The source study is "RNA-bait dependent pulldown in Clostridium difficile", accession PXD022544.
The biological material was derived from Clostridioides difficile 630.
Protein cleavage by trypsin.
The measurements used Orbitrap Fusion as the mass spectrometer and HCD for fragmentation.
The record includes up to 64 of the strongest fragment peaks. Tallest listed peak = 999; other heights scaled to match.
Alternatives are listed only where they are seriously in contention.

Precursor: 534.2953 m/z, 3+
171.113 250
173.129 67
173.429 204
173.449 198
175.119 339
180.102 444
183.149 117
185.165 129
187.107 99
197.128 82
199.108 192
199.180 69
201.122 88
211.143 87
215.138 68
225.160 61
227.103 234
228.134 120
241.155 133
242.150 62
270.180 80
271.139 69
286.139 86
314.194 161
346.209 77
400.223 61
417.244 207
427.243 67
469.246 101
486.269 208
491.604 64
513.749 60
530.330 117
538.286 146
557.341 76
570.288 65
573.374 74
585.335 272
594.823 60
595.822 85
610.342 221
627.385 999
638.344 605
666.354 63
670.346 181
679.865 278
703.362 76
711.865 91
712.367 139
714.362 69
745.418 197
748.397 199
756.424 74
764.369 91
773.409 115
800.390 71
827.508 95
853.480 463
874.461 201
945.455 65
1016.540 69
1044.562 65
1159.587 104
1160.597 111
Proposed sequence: SKGNVVYPEPIIER (very strong)
Molecular formula: C72H117N19O22; Error: +1.3 ppm; Explained intensity: 37%; Protein: Methionine--tRNA ligase (metG, Q181D9); Order not shown by the fragments: S1-V5, I12-E13
Explained peaks:
- y1, 175.119
- b2-NH3, 199.108
- int GNV, 271.139
- y5^2, 314.194
- y3-NH3, 400.223
- y3, 417.244
- y7^2, 427.243
- b5-NH3, 469.246
- b5, 486.269
- y4, 530.330
- a6, 557.341
- b6, 585.335
- y5, 627.385
- b7, 748.397
- y6, 756.424
- y7, 853.480
- y8, 1016.540